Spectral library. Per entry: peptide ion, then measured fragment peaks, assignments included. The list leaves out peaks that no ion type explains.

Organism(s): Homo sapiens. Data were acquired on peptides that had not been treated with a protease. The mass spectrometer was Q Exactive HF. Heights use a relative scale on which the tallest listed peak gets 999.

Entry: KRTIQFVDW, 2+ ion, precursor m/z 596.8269
84.08 77 K-NH3 immonium
86.10 354 L/I immonium
120.08 330 F immonium
159.09 328 W immonium
205.10 303 y1
302.11 116 y2-H2O
320.13 452 y2
379.22 66 b6-NH3++
494.78 305 b8++
627.39 133 b5
774.46 244 b6
845.54 999 a7
873.53 499 b7
988.56 697 b8
Est. probability: 0.99

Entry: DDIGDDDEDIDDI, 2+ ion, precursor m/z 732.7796
132.10 999 y1
203.07 285 a2
229.12 364 y2-H2O
231.06 929 b2
245.08 83 DE internal
247.13 915 y2
316.15 83 a3
326.13 67 b3-H2O
344.15 778 b3
346.09 60 DDD internal
360.10 346 DDE internal
362.16 113 y3
383.16 55 b4-H2O
401.17 267 b4
403.11 192 GDDD internal
473.19 69 DEDI internal
475.13 247 DDDE internal
516.19 241 b5
631.22 88 b6
728.24 86 b7-H2O
746.25 72 b7
857.28 135 b8-H2O
875.29 66 b8
972.31 101 b9-H2O
990.32 547 b9
Est. probability: 0.99